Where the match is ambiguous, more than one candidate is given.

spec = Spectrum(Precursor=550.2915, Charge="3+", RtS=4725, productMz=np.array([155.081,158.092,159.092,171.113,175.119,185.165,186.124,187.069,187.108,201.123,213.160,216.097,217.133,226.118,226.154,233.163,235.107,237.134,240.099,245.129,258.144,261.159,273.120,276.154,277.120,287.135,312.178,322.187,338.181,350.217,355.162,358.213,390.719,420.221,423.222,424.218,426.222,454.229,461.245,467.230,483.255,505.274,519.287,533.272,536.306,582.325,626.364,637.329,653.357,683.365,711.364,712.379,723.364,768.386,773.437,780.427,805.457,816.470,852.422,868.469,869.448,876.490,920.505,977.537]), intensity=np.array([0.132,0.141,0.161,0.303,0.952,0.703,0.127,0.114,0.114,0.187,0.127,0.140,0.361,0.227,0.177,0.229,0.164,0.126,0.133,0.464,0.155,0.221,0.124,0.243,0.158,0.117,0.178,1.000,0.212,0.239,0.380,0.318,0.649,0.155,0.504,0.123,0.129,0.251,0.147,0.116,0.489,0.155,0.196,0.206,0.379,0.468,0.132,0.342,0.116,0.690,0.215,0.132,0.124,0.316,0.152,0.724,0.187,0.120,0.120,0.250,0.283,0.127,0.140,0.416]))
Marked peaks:
276.15  y2 +EK
423.22  y3 +F
536.31  y4 +L
780.43  y6 +PF
390.72  y6²⁺
226.15  b2 +KP
483.26  b5 +GAE
582.33  b6 +V
711.36  b7 +E
768.39  b8 +G
258.14  y2-H2O
226.12  int(PGA)
355.16  int(PGAE)
358.21  int(PFL)
454.23  int(PGAEV)
Proposed sequence: KPGAEVEGTPFLFEK - secure, 99%
Monoisotopic mass: 1647.8508 Da
Matched intensity: 32%
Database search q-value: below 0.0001
Source protein: histidine kinase (phcS, Q1LJ52)
Protein positions: 306-320
Observed mass: 1647.853 Da
Residues whose order the peaks leave open: K1-P2, G3-E5, P10-F11, E14-K15

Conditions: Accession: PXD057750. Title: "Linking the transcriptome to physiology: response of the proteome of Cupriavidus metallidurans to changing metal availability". The analysed material came from Cupriavidus metallidurans CH34. Conditions of this sample: medium: Tris-buffered mineral salt medium with sodium gluconate. Enzymatic digestion was performed using trypsin. Instrument = Orbitrap Exploris 480; fragmentation = HCD.